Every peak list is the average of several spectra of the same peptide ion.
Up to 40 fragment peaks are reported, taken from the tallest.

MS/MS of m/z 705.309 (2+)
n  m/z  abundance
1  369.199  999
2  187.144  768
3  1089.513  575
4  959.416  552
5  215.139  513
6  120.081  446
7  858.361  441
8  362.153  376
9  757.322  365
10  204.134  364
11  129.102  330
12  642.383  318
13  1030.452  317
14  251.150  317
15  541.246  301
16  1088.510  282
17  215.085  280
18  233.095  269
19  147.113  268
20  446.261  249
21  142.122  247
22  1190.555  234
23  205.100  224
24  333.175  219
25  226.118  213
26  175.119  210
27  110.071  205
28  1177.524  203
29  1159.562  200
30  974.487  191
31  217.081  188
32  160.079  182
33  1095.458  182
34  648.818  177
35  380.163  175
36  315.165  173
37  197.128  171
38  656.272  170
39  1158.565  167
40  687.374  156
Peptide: MTFATTTDGN(+0.98)HGR
Chance of being right: 0.99
Mods: deamidation on N10
Molecular formula: C57H88N18O22S
Calculated mass: 1408.6041 Da
Protein: Diaminopropionate ammonia-lyase (ygeX, P66899)
Protein positions: 113-125
Assigned peaks:
110.07,immonium H
120.08,immonium F
175.12,y1
205.10,a2
215.09,b2-H2O
217.08,internal TD
233.10,b2
362.15,b3-H2O
369.20,y3
380.16,b3
541.25,y5
656.27,y6
757.32,y7
858.36,y8
959.42,y9
1030.45,y10
1177.52,y11

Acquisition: The sample originates from Escherichia coli. How were the ions fragmented? By HCD.